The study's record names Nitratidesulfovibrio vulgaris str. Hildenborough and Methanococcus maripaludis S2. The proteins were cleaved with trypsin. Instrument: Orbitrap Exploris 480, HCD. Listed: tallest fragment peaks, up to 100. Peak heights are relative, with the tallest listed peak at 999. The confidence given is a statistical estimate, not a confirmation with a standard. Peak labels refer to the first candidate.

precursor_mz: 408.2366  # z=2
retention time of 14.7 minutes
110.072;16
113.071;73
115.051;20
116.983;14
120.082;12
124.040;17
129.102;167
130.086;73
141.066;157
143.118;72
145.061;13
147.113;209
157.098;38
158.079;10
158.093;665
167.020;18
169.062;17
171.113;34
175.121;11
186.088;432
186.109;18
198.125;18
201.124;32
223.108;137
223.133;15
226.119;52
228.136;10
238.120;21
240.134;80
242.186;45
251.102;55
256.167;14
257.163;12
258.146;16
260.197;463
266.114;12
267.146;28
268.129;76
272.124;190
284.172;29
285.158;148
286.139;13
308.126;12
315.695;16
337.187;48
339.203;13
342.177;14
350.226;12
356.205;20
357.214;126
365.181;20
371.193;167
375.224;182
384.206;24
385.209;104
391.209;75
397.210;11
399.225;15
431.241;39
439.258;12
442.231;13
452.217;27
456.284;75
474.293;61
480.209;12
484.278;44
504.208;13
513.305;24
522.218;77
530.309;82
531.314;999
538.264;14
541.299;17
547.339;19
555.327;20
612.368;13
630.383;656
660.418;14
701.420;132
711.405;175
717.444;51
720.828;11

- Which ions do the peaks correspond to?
  147.113 is y1 +K, 260.197 is y2 +I, 375.224 is y3 +D, 474.293 is y4 +V, 531.314 is y5 +G, 630.383 is y6 +V, 315.695 is y6^2, 701.420 is y7 +A, 186.088 is b2 +NA, 285.158 is b3 +V, 342.177 is b4 +G, 129.102 is y1-H2O, 130.086 is y1-NH3, 242.186 is y2-H2O, 357.214 is y3-H2O, 456.284 is y4-H2O, 513.305 is y5-H2O, 612.368 is y6-H2O, 169.062 is b2-NH3, 267.146 is b3-H2O, 268.129 is b3-NH3, 538.264 is b6-H2O, 158.093 is a2, 257.163 is a3, 143.118 is int(AV-CO), 157.098 is int(VG), 171.113 is int(AV), 228.136 is int(AVG), 256.167 is int(VGV), 272.124 is int(GVD), 371.193 is int(VGVD), 385.209 is int(GVDI)

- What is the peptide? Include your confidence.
  NAVGVDIK 0.99

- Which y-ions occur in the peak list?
  y1, y2, y3, y4, y5, y6 and y7.